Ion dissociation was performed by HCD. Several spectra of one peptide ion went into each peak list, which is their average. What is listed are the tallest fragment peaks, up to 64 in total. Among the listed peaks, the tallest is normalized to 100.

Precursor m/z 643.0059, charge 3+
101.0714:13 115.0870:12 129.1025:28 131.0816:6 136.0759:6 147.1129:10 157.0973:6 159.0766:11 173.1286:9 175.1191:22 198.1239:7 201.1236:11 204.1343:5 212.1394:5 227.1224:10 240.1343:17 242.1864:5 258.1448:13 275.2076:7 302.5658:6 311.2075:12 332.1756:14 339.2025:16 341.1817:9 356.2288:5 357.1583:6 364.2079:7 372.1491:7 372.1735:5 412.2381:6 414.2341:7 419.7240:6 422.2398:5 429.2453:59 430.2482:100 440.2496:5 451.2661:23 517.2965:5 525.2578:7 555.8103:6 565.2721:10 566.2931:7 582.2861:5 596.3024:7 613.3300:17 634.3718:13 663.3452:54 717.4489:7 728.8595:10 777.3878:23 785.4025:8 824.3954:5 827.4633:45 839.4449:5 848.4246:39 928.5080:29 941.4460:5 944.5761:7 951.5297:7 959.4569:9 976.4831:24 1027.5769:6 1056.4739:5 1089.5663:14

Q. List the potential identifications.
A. LKNEQPQIQANPDYLR - confident

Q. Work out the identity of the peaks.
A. 101.0714 imm(Q), 136.0759 imm(Y), 175.1191 y_1+, 242.1864 b_2+, 332.1756 y_5++, 339.2025 b_3-NH3+, 356.2288 b_3+, 372.1491 int NEQ, 419.7240 b_7++, 451.2661 y_3+, 566.2931 y_4+, 596.3024 b_5-NH3+, 613.3300 b_5+, 663.3452 y_5+, 777.3878 y_6+, 848.4246 y_7+, 951.5297 b_8+, 959.4569 y_8-NH3+, 976.4831 y_8+, 1089.5663 y_9+

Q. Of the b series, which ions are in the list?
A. b2, b3, b5, b7 and b8.